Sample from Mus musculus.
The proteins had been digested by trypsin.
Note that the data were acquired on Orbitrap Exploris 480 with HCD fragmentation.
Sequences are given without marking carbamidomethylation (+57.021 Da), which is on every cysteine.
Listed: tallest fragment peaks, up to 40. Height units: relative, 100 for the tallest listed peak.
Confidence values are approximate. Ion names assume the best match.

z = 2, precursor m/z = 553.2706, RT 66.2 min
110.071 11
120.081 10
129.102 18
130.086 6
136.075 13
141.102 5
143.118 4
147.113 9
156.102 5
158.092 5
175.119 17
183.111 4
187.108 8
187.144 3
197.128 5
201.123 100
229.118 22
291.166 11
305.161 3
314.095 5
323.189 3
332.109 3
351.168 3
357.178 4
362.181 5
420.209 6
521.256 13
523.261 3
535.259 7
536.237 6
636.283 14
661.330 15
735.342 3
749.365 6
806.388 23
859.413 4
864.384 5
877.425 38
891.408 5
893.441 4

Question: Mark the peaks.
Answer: y1 +K at 147.113, y3 +GS at 291.166, y4 +E at 420.209, y5 +T at 521.256, y6 +D at 636.283, y7 +L at 749.365, y8 +G at 806.388, y9 +A at 877.425, b2 +DI at 229.118, b4 +AG at 357.178, y1-H2O at 129.102, y1-NH3 at 130.086, y9-H2O at 859.413, a2 at 201.123

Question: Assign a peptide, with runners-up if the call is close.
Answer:
1. DIAGLDTEGSK - confident, 99%

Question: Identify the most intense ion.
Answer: Assignment for m/z 201.123: a2, i.e. the first 2 residues (DI), charge 1+, minus CO.

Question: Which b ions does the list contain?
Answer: b2 and b4.